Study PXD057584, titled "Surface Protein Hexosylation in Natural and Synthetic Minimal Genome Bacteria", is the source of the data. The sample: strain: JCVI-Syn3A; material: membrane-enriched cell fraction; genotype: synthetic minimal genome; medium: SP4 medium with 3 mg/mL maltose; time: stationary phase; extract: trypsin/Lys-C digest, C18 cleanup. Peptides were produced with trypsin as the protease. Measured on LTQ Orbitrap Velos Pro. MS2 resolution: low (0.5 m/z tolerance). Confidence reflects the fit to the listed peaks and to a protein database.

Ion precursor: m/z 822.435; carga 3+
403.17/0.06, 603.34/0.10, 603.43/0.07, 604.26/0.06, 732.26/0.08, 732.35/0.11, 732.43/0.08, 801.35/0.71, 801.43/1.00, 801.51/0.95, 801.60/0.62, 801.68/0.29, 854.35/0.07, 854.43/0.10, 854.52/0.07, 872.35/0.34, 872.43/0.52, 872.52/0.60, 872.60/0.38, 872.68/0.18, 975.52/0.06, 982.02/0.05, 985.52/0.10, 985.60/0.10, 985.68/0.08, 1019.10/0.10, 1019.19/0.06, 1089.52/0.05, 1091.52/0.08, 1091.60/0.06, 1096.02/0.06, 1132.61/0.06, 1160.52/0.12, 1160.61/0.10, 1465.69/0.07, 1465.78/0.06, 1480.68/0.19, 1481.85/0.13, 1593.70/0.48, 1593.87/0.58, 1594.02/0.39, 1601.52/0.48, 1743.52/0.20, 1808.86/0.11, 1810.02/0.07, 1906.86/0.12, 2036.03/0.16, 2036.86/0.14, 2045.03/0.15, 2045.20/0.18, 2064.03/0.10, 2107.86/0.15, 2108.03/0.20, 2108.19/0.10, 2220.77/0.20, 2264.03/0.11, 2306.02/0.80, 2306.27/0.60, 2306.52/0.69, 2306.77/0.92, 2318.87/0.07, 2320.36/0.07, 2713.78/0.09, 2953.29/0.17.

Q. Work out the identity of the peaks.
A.
y3: 403.17
y5: 603.34
y7: 801.43
y8: 872.52
y9: 985.52
y10: 1132.61
b9: 1091.52
b12: 1480.68
b13: 1593.87
b17++: 975.52
b19++: 1096.02
y8-H2O: 854.43
y20-NH3: 2320.36
b18-H2O: 2045.20
b12-H2O++ or b12-NH3++: 732.26
b20++ or y20-H2O++: 1160.52
b12 iso1: 1481.85

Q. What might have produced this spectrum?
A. KYINDTLDQIEFIAPTSIQQK (99%)

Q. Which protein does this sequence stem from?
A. DEAD/DEAH box helicase family protein (TS59_0518, A0AAE2EJ01, Mycoplasma mycoides), residues 10 to 30.

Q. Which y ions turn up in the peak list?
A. y3, y5, y7, y8, y9 and y10.

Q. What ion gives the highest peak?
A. Peak m/z 801.43 -> y7: the last 7 residues (PTSIQQK), charge 1+.